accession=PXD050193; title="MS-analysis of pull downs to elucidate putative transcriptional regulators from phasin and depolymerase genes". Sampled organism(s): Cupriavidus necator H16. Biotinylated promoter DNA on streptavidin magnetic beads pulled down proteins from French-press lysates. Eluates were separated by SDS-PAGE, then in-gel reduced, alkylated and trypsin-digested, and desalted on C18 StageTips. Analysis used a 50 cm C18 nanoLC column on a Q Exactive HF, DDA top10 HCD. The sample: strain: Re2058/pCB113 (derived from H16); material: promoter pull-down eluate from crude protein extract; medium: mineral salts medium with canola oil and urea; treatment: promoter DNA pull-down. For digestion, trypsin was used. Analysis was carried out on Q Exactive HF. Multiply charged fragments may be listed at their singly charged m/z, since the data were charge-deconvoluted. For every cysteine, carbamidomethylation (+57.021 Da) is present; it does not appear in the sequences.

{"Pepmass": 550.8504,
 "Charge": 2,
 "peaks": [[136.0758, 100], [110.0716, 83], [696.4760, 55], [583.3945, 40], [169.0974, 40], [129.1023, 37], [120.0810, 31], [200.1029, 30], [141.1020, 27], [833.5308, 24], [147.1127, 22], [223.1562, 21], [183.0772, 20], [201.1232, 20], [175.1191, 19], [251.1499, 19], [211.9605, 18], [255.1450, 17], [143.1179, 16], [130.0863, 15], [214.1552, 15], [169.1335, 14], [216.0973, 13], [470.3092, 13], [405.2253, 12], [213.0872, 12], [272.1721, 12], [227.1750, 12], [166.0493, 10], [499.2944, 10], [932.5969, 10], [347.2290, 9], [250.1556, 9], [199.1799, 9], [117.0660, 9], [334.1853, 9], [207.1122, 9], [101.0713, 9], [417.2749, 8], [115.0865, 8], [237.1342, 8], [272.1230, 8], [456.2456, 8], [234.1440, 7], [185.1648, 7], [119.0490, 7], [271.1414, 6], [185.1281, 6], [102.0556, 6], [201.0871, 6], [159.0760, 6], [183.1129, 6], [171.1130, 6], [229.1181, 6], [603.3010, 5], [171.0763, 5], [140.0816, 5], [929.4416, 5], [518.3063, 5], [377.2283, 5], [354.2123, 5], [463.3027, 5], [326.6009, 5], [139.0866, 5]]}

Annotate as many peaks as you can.
  175.1191 y1
  272.1721 y2
  470.3092 y4
  583.3945 y5
  696.4760 y6
  833.5308 y7
  417.2749 y7++
  932.5969 y8
  169.0974 b2
  405.2253 b4
  518.3063 b5
  255.1450 y2-NH3
  354.2123 y3-NH3
  250.1556 b3-H2O
  141.1020 a2
  377.2283 a4
  334.1853 internal-PVH
  463.3027 internal-VHLL
  110.0716 imm. H

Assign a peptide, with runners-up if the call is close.
APVHLLVVPR (confidence 99%)